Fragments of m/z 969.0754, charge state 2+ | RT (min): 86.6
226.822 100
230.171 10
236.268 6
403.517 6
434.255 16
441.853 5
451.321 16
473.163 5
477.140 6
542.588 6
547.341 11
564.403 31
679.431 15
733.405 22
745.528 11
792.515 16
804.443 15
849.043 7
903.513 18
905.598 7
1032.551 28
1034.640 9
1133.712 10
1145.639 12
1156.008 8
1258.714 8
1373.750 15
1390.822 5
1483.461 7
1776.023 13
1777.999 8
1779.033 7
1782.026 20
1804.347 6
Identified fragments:
451.321,y(1)
564.403,y(2)
679.431,y(3)
792.515,y(4)
905.598,y(5)
1034.640,y(6)
1133.712,y(7)
1390.822,y(10)
434.255,b(1)
547.341,b(2)
733.405,b(4)
804.443,b(5)
903.513,b(6)
1032.551,b(7)
1145.639,b(8)
1258.714,b(9)
1373.750,b(10)
Top candidate: (tmtpro)-ELGEAVEIIDLK(tmtpro) (99%)
Mass error: -0.8 ppm
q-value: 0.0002
Species: Bdellovibrio bacteriovorus
Measured neutral mass: 1936.136 Da

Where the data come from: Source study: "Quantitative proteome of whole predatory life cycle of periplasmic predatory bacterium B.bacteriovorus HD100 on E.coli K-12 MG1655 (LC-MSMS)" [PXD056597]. The sample derives from Bdellovibrio bacteriovorus HD100. Sample details: strain: HD100 and K-12 MG1655; material: cell pellet; genotype: wild type; medium: Ca/HEPES buffer. Proteolytic enzyme: trypsin. MS used: Orbitrap Fusion Lumos.